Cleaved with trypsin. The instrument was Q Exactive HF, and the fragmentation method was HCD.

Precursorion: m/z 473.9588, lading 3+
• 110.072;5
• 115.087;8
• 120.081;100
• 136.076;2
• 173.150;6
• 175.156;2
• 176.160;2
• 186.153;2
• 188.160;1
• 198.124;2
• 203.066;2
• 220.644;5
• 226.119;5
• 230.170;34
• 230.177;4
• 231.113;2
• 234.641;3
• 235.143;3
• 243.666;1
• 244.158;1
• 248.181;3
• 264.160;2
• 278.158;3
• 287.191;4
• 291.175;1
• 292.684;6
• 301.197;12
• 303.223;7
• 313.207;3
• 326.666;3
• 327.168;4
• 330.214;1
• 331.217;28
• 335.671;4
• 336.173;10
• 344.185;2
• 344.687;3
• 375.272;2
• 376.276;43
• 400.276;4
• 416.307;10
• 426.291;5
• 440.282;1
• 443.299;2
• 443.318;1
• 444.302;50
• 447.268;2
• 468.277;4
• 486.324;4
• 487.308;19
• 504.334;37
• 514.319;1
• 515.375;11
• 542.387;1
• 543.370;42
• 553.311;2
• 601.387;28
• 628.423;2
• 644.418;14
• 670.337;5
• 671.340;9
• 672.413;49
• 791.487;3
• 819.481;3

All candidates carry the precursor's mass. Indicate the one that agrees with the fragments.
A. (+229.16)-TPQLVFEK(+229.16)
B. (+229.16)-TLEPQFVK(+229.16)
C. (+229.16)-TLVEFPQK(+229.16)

Best fit: C
Counting the matched b and y ions gives 2 for A, 3 for B and 9 for C.

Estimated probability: 99%
Labelled peaks: 120.081 imm. F, 444.302 b(2), 672.413 b(4), 376.276 y(1), 543.370 b(3), 504.334 y(2), 230.170 tag ion, 331.217 b(1), 601.387 y(3), 487.308 y(2)-NH3, 644.418 a(4), 301.197 y(3)^2, 515.375 a(3), 416.307 a(2), 303.223 a(1), 292.684 y(3)-NH3^2, 226.119 internal PQ, 426.291 b(2)-H2O, 486.324 y(2)-H2O, 819.481 b(5), 791.487 a(5), 198.124 internal PQ-CO, 244.158 y(2)-NH3^2